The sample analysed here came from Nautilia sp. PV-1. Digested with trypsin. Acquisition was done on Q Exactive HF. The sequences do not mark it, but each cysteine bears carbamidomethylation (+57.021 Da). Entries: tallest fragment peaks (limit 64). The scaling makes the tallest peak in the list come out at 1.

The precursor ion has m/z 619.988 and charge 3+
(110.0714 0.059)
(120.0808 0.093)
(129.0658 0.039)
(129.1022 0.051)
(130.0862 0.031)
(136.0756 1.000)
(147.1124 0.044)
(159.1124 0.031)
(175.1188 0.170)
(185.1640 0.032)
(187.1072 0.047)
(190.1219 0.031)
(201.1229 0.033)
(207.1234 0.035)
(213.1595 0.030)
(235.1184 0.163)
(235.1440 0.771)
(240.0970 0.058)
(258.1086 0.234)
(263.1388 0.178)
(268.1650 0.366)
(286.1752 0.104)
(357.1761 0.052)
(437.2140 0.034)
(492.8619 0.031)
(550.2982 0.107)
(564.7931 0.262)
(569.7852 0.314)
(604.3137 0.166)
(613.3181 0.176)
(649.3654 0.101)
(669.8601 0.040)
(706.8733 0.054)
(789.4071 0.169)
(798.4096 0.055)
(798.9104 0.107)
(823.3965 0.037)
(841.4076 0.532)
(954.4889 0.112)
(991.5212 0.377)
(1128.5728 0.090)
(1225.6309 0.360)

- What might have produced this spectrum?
  1. YVEQLPHGGEVVLFDR 0.99

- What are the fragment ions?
  110.0714 = immonium H, 120.0808 = immonium F, 136.0756 = immonium Y, 175.1188 = y1, 185.1640 = int(VL-CO), 207.1234 = int(PH-CO), 213.1595 = int(VL), 235.1184 = int(PH), 235.1440 = a2, 240.0970 = int(EQ-H2O), 258.1086 = int(EQ), 263.1388 = b2, 357.1761 = int(VEQ), 437.2140 = y3, 550.2982 = y4, 564.7931 = y10++, 604.3137 = y11-H2O++, 613.3181 = y11++, 649.3654 = y5, 669.8601 = y12++, 789.4071 = y14-H2O++, 798.4096 = y14++, 991.5212 = y9, 1128.5728 = y10, 1225.6309 = y11